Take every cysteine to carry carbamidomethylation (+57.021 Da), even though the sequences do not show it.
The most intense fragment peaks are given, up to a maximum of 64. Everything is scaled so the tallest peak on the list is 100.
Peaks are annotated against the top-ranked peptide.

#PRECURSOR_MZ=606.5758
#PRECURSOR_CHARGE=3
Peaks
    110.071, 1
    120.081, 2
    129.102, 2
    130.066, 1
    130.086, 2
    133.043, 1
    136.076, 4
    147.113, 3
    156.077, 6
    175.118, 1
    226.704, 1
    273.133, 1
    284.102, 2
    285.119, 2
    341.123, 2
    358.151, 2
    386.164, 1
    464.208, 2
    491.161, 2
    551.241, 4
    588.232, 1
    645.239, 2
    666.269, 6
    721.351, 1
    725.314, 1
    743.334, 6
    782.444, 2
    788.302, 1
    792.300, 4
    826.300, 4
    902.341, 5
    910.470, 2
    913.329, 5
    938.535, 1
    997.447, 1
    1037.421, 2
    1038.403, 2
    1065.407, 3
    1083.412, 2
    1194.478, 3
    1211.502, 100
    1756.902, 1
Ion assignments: 175.118 is y(1) +R; 464.208 is y(4) +SSD; 551.241 is y(5) +S; 666.269 is y(6) +D; 826.300 is y(7) +C; 913.329 is y(8) +S; 645.239 is b(6); 792.300 is b(7) +F; 120.081 is F immonium; 133.043 is C(cam) immonium
Proposed sequence: SPSEDEFLSCDSSSDR
Estimated probability: 0.99
Modified residues: only the fixed ones
Error: -0.1 ppm
Intensity explained: 16%
Bond coverage: 8 of 15
Precursor neutral mass: 1816.706 Da
Order not shown by the fragments: S1-E6, S13-D15

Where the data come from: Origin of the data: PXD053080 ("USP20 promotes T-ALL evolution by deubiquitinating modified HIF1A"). The sample comes from Homo sapiens. NP-40 lysis of USP20-Flag-overexpressing cells; anti-Flag or IgG immunoprecipitation with Protein A/G beads; tryptic digestion; nanoLC (EASY-nLC 1200, 25 cm C18, 90 min gradient) on an Orbitrap Exploris 480 with DDA HCD; MaxQuant search. Conditions of this sample: material: cell lysate immunoprecipitate; genotype: USP20-Flag overexpression; treatment: anti-Flag (USP20-Flag) pull-down. Proteins were cut into peptides with trypsin. The mass spectrometer used for acquisition was Orbitrap Exploris 480. Processing: isotope clusters collapsed and converted to charge 1; other peaks left as measured.